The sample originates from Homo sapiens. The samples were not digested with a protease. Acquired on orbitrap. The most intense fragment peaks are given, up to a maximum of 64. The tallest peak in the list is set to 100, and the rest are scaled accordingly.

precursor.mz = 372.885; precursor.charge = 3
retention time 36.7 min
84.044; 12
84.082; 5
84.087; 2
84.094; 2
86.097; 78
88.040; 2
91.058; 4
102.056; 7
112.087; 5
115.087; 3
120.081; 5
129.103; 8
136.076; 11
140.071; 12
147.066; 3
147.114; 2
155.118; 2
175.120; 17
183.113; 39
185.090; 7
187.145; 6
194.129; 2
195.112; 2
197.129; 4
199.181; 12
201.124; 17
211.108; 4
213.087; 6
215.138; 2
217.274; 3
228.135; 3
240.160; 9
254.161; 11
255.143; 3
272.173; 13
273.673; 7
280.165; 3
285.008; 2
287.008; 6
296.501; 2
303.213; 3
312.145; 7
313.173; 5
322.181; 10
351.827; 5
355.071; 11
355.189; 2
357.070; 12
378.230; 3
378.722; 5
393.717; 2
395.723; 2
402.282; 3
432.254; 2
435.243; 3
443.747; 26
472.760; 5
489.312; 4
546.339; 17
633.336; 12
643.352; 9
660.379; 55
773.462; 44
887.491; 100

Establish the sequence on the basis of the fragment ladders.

For precursor m/z 372.885 and charge 3+: neutral mass 1115.633 Da.

For the y series, read from the C-terminus and start from water plus a proton (19.018):
y1 175.120: +156.102 = R
y2 303.213: +128.093 = K
y3 402.282: +99.069 = V
y4 489.312: +87.030 = S
y5 546.339: +57.027 = G
y6 660.379: +114.040 = N
y7 773.462: +113.083 = L/I
Remainder from the last y ion to MH+: 343.18 = residues left unassigned

Putting the steps together: [gap 343.18]LNGSVKR. This is not a full sequence. Mass does not tell L from I, so L stands for either.

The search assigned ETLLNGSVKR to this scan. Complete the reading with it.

343.18: ETL, 343.174 by calculation
The peptide's calculated mass is 1115.630 Da.

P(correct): 99%
Ions assigned:
| m/z | ion |
|---|---|
| 175.120 | y_1 |
| 303.213 | y_2 |
| 402.282 | y_3 |
| 489.312 | y_4 |
| 546.339 | y_5 |
| 273.673 | y_5^2 |
| 660.379 | y_6 |
| 773.462 | y_7 |
| 643.352 | y_6-17 |
| 322.181 | y_6-17^2 |
| 378.230 | y_7-18^2 |
| 378.722 | y_7-17^2 |
| 213.087 | b_2-18 |
| 102.056 | a_1 |
| 84.044 | immonium E-18 |
| 84.082 | immonium K-17 |
| 86.097 | immonium L/I |
| 112.087 | immonium R-17 |